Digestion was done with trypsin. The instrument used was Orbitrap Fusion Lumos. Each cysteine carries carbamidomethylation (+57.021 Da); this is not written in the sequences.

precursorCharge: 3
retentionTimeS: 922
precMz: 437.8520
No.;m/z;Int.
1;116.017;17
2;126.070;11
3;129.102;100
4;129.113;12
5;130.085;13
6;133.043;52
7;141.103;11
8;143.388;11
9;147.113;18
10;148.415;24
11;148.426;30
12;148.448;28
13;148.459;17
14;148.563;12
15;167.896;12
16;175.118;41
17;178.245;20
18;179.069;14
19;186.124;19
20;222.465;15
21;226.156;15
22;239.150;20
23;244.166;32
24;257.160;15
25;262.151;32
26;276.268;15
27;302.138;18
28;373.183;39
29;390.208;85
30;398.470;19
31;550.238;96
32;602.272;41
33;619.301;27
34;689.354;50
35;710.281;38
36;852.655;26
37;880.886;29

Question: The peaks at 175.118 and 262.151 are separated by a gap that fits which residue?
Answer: They sit 87.033 apart, and that matches serine (S) (residue mass 87.032).

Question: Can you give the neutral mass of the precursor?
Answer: 1310.534 Da [(m/z − 1.00728) × 3].

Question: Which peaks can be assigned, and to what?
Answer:
ion	m/z
y4+	550.238
y3+	390.208
Imm-C(cam)	133.043
y1+	175.118
b5+	602.272
y3-NH3+	373.183
y2+	262.151
b2-H2O+	239.150
b2+	257.160
Imm-R	129.113

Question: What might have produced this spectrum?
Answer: KQETDCCQSR (99%)

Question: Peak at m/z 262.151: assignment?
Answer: The peak at m/z 262.151 is y2+: the last 2 residues (SR), charge 1+.

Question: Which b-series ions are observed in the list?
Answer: b2 and b5.